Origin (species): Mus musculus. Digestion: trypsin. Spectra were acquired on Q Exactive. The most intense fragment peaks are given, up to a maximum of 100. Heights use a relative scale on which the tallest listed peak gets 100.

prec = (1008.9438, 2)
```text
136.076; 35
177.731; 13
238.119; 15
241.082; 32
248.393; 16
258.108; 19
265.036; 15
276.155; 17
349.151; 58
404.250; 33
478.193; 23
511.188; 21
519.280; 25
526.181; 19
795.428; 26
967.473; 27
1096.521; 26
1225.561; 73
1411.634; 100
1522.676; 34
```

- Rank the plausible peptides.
  1) YGQEQWEEGDLYDKEK (confident, 99%)

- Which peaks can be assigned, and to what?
  136.076 -> Imm-Y, 258.108 -> int(QE), 276.155 -> y2, 349.151 -> b3, 404.250 -> y3, 478.193 -> b4, 519.280 -> y4, 795.428 -> y6, 967.473 -> y8, 1096.521 -> y9, 1225.561 -> y10, 1411.634 -> y11, 1522.676 -> y12-NH3

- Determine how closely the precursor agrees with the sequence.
  Against the calculated m/z of 1008.9447, the error is -0.9 ppm.

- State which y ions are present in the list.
  y2, y3, y4, y6, y8, y9, y10 and y11.

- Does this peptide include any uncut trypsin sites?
  The enzyme failed to cut after K14, giving a count of 1.